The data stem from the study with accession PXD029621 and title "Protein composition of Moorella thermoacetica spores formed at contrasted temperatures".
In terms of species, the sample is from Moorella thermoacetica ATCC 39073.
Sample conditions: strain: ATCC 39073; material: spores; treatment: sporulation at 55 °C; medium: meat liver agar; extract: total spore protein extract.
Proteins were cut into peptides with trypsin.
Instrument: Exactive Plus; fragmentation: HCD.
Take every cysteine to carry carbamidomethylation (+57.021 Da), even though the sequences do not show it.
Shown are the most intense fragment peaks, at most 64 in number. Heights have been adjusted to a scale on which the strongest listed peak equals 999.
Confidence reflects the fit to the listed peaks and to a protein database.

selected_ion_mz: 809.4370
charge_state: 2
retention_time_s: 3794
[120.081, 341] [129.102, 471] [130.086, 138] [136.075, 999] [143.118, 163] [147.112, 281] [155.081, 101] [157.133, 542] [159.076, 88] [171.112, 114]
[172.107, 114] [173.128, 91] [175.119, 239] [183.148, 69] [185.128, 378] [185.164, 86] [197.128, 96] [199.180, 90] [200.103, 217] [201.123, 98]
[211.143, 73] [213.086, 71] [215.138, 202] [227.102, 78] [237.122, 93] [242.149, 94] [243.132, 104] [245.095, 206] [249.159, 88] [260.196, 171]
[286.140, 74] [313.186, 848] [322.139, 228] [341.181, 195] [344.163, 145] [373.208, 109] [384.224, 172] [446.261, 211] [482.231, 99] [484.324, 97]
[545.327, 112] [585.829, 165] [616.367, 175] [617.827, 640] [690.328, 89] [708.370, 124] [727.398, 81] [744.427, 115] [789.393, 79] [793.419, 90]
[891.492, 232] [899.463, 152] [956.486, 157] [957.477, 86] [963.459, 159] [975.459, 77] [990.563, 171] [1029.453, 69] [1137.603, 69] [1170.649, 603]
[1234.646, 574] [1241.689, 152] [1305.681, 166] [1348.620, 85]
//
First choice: AIQAPM(+15.99)VFQAVGELK
ID confidence: confident
Theoretical neutral mass: 1616.8596 Da | Precursor error: -0.1 ppm | Bond coverage: 12 of 14
What each peak is: 147.112: y1 | 260.196: y2 | 446.261: y4 | 545.327: y5 | 616.367: y6 | 744.427: y7 | 891.492: y8 | 990.563: y9 | 1137.603: y10 | 1234.646: y11 | 617.827: y11++ | 1305.681: y12 | 185.128: b2 | 313.186: b3 | 384.224: b4 | 129.102: y1-H2O | 130.086: y1-NH3 | 727.398: y7-NH3 | 1170.649: y11-CH4SO | 585.829: y11-CH4SO++ | 1241.689: y12-CH4SO | 708.370: y13-H2O++ | 157.133: a2 | 143.118: internal-AV-CO | 171.112: internal-AV | 172.107: internal-QA-CO | 200.103: internal-QA | 215.138: internal-EL-CO | 242.149: internal-IQ | 243.132: internal-EL | 245.095: internal-PM(+15.99) | 286.140: internal-VGE | 344.163: internal-PM(+15.99)V | 690.328: internal-PM(+15.99)VFQA | 120.081: immonium F